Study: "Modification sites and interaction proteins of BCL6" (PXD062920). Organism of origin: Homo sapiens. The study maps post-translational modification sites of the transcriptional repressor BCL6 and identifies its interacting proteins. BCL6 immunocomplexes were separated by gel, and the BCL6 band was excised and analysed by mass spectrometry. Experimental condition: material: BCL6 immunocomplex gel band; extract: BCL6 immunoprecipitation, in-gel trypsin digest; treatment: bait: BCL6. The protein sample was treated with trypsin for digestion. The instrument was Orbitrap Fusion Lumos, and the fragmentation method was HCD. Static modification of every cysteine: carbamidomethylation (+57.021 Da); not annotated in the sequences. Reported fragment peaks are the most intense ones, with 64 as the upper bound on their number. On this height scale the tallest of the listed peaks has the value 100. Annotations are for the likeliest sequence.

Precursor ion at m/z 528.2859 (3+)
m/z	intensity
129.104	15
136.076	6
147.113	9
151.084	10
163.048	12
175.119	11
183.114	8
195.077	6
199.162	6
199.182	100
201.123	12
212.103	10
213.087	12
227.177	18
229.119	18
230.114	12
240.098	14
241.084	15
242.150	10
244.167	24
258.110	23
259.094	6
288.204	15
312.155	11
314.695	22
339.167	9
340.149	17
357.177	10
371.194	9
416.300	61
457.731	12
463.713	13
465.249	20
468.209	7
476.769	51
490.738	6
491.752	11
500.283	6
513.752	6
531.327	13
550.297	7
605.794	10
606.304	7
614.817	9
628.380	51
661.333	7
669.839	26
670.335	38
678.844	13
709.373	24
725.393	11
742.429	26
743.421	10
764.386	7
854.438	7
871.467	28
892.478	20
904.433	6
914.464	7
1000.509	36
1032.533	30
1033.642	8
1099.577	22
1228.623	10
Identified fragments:
y1-H2O: 129.104
y1: 147.113
a2: 199.182
int EV-CO: 201.123
int NP: 212.103
int PD: 213.087
b2: 227.177
int EV: 229.119
int QE-CO: 230.114
int QE-H2O: 240.098
int EE-H2O: 241.084
int IQ: 242.150
int QE: 258.110
int EE: 259.094
y5²⁺: 314.695
int QEV-H2O: 339.167
int QEV: 357.177
int IQE: 371.194
y3: 416.300
y8-H2O²⁺: 491.752
y4: 531.327
y9²⁺: 550.297
y10-NH3²⁺: 606.304
y10²⁺: 614.817
y5: 628.380
y11-H2O²⁺: 669.839
y11-NH3²⁺: 670.335
y11²⁺: 678.844
y6-NH3: 725.393
y6: 742.429
y7-NH3: 854.438
y7: 871.467
y8: 1000.509
y9: 1099.577
y10: 1228.623
Hits:
1) IIQEVEENPDLRK, probability 99%
Mods: none
Molecular formula: C68H115N19O24
Calculated mass: 1581.8362 Da
Precursor error: -0.2 ppm
Backbone bonds with an ion: 10 of 12
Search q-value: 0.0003
Protein's organism: Homo sapiens
Observed mass: 1581.836 Da
Residues the ladder does not order: L11-R12